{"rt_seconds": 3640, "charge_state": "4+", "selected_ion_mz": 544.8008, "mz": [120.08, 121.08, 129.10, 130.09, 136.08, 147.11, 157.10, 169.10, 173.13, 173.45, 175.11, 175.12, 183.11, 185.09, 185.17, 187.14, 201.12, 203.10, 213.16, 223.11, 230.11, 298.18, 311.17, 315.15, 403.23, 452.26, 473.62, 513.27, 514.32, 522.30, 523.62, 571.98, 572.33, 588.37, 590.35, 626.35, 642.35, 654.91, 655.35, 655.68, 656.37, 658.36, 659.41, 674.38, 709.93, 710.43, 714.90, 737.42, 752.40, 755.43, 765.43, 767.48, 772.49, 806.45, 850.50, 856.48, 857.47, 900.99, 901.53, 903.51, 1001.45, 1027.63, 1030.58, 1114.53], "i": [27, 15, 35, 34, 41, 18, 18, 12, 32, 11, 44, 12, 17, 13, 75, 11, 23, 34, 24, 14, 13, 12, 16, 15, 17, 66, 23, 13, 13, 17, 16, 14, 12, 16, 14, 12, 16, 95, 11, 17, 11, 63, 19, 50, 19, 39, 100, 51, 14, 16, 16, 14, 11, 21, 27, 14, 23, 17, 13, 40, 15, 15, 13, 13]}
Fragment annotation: 147.11 = y(1), 590.35 = y(5), 737.42 = y(6), 850.50 = y(7), 752.40 = y(14)(2+), 857.47 = y(16)(2+), 571.98 = y(16)(3+), 900.99 = y(17)(2+), 655.35 = y(18)(3+), 213.16 = b(2), 129.10 = y(1)-H2O, 130.09 = y(1)-NH3, 185.17 = a(2), 298.18 = SPI internal, 120.08 = imm F, 136.08 = imm Y, 655.68 = y(18)(3+)+i
Best match: IVYSPIHGTGGMLIFDSLKK [high]
Molecular formula: C101H162N24O27S
Precursor error: -1.0 ppm
Bond coverage: 8 of 19
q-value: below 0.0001
Neutral mass: 2175.174 Da
Order not shown by the fragments: I1-V2, P5-I6, H7-L13, D16-K19
Probable co-eluting peptide: TTLGDLEELAALKEK, 3+, precursor 544.30. Ions: 203.10 = b(2), 588.37 = y(5), 659.41 = y(6), 772.49 = y(7), 1030.58 = y(9)

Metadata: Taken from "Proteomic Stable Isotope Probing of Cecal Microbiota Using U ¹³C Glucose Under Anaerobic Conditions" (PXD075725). The sample: organism: mouse cecal microbiota; treatment: 100% U-13C glucose labelling; medium: deoxygenated M9 medium with 0.3 g/L sodium thioglycolate; setting: anaerobic incubation. The peptides come from proteins digested with trypsin. Tandem mass spectra were obtained on Orbitrap Fusion Lumos by means of HCD fragmentation.